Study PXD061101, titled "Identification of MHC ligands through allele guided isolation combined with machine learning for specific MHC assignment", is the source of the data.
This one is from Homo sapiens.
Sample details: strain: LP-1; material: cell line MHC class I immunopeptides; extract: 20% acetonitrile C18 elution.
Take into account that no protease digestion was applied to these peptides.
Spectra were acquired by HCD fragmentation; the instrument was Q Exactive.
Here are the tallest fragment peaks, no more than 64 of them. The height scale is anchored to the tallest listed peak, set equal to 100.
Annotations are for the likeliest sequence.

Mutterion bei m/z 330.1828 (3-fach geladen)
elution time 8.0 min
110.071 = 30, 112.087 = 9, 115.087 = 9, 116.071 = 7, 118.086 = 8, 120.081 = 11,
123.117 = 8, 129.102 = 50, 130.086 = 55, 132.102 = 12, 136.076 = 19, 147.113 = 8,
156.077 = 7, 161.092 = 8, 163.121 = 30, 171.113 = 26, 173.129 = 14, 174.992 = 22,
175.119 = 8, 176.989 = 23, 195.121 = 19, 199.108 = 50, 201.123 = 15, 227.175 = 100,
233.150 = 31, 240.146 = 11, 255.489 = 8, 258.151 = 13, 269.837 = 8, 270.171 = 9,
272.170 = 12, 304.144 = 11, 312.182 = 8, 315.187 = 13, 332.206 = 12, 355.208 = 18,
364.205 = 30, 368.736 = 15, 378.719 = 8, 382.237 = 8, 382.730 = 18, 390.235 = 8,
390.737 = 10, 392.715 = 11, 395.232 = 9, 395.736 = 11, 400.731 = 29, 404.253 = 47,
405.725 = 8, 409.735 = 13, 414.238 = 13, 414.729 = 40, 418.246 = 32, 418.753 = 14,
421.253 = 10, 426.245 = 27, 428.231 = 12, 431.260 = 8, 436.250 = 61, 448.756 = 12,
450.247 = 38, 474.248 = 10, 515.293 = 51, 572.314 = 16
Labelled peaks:
  112.087 immonium R-NH3
  161.092 y2+
  240.146 b2-CH4SO+
  258.151 y5++
  304.144 b2+
  355.208 int. PRT
  364.205 b6++
  405.725 b7-H2O++
  414.729 b7++
  421.253 y8++
  426.245 int. PRTA
  450.247 b8++
  474.248 b4+
  515.293 y5+
  572.314 y6+
What it could be: {"M[Oxidation]RLGPRTAA": "near certain"}
Formula: C40H73N15O12S | Calculated mass: 987.5284 Da | Source protein: Reticulocalbin-2 (RCN2, Q14257) | Residues: 1-9 | Taxon: Homo sapiens | Measured neutral mass: 987.527 Da | Residues whose order the peaks leave open: P5-R6